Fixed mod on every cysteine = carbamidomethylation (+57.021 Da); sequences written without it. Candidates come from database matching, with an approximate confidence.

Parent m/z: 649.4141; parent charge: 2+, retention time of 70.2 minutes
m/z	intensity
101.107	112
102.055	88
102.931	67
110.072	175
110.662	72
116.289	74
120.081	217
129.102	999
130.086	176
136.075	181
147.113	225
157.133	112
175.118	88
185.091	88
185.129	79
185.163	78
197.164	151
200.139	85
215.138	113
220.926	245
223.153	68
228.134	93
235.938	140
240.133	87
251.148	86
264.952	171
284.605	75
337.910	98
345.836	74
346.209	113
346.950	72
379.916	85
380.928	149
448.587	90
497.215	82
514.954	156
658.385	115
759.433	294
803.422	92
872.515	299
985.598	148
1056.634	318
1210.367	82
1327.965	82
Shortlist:
  KIALLTAGLAAQK [0.99]
Mods: none | Precursor error: +0.6 ppm | Backbone bonds with an ion: 7 of 12 | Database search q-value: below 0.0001
Ions assigned:
| m/z | ion |
|---|---|
| 129.10 | y(1)-H2O |
| 1056.63 | y(11) |
| 872.52 | y(9) |
| 759.43 | y(8) |
| 147.11 | y(1) |
| 130.09 | y(1)-NH3 |
| 985.60 | y(10) |
| 658.39 | y(7) |
| 346.21 | y(3) |
| 101.11 | a(1) |

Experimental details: Sample: Bacillus atrophaeus ATCC 9372. Shotgun proteomics was used to catalogue the proteome of Bacillus atrophaeus spores, a biological indicator used to test decontamination procedures. Four spore protein samples were analysed. Sample details: strain: ATCC 9372; material: spores; extract: SDS-PAGE single band, trypsin digest. Proteins were proteolysed with trypsin. Run on Q Exactive HF.